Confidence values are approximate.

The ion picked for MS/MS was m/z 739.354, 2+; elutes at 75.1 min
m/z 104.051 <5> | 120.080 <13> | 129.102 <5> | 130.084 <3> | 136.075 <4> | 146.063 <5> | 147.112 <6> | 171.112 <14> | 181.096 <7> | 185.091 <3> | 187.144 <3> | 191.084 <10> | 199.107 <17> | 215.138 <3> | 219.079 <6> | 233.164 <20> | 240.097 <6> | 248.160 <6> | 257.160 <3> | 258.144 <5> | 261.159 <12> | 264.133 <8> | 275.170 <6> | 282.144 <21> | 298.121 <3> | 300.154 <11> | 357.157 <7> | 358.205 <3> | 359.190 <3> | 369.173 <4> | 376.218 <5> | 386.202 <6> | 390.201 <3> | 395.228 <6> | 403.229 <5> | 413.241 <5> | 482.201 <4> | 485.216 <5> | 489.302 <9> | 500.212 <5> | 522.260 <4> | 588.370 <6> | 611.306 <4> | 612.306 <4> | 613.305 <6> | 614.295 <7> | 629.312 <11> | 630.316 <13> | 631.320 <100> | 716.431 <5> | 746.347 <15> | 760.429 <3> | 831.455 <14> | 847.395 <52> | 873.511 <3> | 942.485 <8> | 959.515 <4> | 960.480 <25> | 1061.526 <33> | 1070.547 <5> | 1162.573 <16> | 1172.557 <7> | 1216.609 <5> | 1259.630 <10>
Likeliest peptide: MSPTTITDPMQQK
ID confidence: firm, 99%
Next best: none found
Modifications: none
Chemical formula: C61H104N16O22S2
Intensity explained: 48%
Bonds covered: 8 of 12
Neutral mass: 1476.693 Da
Marked peaks:
m/z 104.051 <5> imm M | 120.080 <13> ? | 129.102 <5> y1-H2O | 130.084 <3> y1-NH3 | 136.075 <4> ? | 146.063 <5> ? | 147.112 <6> y1 | 171.112 <14> internal PT-CO | 181.096 <7> internal PT-H2O | 185.091 <3> internal SP | 187.144 <3> internal TI-CO | 191.084 <10> a2 | 199.107 <17> internal PT | 215.138 <3> internal TI | 219.079 <6> b2 | 233.164 <20> ? | 240.097 <6> ? | 248.160 <6> ? | 257.160 <3> y2-H2O | 258.144 <5> y2-NH3 | 261.159 <12> ? | 264.133 <8> ? | 275.170 <6> y2 | 282.144 <21> internal PTT-H2O | 298.121 <3> b3-H2O | 300.154 <11> internal PTT | 357.157 <7> internal PMQ | 358.205 <3> ? | 359.190 <3> ? | 369.173 <4> ? | 376.218 <5> ? | 386.202 <6> y3-NH3 | 390.201 <3> ? | 395.228 <6> ? | 403.229 <5> y3 | 413.241 <5> internal PTTI | 482.201 <4> ? | 485.216 <5> internal PMQQ | 489.302 <9> ? | 500.212 <5> b5-H2O | 522.260 <4> y9-H2O(2+) | 588.370 <6> ? | 611.306 <4> ? | 612.306 <4> ? | 613.305 <6> b6-H2O | 614.295 <7> y5-NH3 | 629.312 <11> internal PTTITD | 630.316 <13> y11(2+) | 631.320 <100> ? | 716.431 <5> ? | 746.347 <15> y6 | 760.429 <3> ? | 831.455 <14> ? | 847.395 <52> ? | 873.511 <3> ? | 942.485 <8> ? | 959.515 <4> ? | 960.480 <25> y8 | 1061.526 <33> y9 | 1070.547 <5> ? | 1162.573 <16> y10 | 1172.557 <7> ? | 1216.609 <5> ? | 1259.630 <10> y11

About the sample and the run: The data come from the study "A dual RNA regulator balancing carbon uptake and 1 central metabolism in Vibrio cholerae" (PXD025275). Species sampled: Vibrio cholerae O1 biovar El Tor str. N16961. Enzymatic digestion was performed using trypsin. Tandem mass spectra were obtained on Q Exactive Plus by means of HCD fragmentation.